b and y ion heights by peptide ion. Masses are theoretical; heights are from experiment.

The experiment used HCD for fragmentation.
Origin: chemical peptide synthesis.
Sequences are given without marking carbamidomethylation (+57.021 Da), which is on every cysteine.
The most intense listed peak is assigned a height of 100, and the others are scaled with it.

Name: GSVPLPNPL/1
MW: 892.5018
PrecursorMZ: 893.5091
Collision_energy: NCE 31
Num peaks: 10
229.155 100 y(2)
244.129 2 b(3)
341.182 10 b(4)
343.198 8 y(3)
440.250 85 y(4)
454.266 2 b(5)
553.334 5 y(5)
650.387 29 y(6)
665.362 2 b(7)
749.456 2 y(7)

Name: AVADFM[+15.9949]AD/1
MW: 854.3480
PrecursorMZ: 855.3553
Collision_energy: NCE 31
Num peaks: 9
171.113 40 b(2)
242.150 14 b(3)
352.117 100 y(3)
357.177 49 b(4)
499.186 33 y(4)
504.245 35 b(5)
651.281 37 b(6)
685.250 11 y(6)
722.318 10 b(7)

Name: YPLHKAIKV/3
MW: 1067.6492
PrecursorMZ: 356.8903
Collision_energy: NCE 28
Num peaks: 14
118.086 12 y(1)
246.181 33 y(2)
261.123 5 b(2)
279.702 3 y(5) 2+
348.232 38 y(6) 2+
359.265 7 y(3)
404.774 32 y(7) 2+
430.302 22 y(4)
453.300 100 y(8) 2+
476.292 15 b(8) 2+
558.397 26 y(5)
695.456 43 y(6)
808.540 12 y(7)
823.482 1 b(7)

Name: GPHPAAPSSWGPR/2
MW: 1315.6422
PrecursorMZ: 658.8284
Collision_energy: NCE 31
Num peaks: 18
155.081 3 b(2)
175.119 3 y(1)
272.172 1 y(2)
292.140 65 b(3)
329.193 1 y(3)
389.193 2 b(4)
393.698 1 y(7) 2+
429.217 1 y(8) 2+
460.230 3 b(5)
513.262 14 y(10) 2+
515.273 1 y(4)
531.267 7 b(6)
581.791 29 y(11) 2+
786.389 20 y(7)
857.426 10 y(8)
928.464 12 y(9)
1025.516 100 y(10)
1162.575 6 y(11)

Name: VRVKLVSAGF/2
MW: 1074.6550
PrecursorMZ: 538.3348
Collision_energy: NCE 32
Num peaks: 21
166.086 65 y(1)
223.108 100 y(2)
256.177 9 b(2)
294.145 17 y(3)
298.716 3 b(5) 2+
348.250 9 b(6) 2+
355.245 7 b(3)
381.177 17 y(4)
391.766 13 b(7) 2+
427.285 34 b(8) 2+
455.795 22 b(9) 2+
480.245 4 y(5)
483.340 19 b(4)
488.801 1 y(9) 2+
593.329 1 y(6)
596.424 23 b(5)
695.493 53 b(6)
782.525 15 b(7)
820.493 3 y(8)
853.562 21 b(8)
910.583 15 b(9)

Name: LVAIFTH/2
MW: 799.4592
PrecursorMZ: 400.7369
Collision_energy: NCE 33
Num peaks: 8
156.077 100 y(1)
213.160 26 b(2)
257.124 59 y(2)
284.197 7 b(3)
404.193 35 y(3)
517.277 9 y(4)
588.314 34 y(5)
687.382 5 y(6)

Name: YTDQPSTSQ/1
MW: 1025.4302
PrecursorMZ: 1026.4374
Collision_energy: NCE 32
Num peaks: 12
147.076 11 y(1)
234.108 14 y(2)
265.118 19 b(2)
335.156 10 y(3)
380.145 9 b(3)
422.188 6 y(4)
508.204 14 b(4)
519.241 100 y(5)
605.257 3 b(5)
692.289 2 b(6)
793.336 2 b(7)
880.368 1 b(8)

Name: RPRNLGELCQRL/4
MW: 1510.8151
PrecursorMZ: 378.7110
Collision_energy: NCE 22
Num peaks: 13
132.102 2 y(1)
288.203 8 y(2)
288.650 6 y(4) 2+
319.198 3 b(5) 2+
345.192 1 y(5) 2+
347.709 18 b(6) 2+
412.230 100 b(7) 2+
416.262 55 y(3)
460.914 5 b(11) 3+
468.772 55 b(8) 2+
548.788 3 b(9) 2+
576.292 31 y(4)
689.376 2 y(5)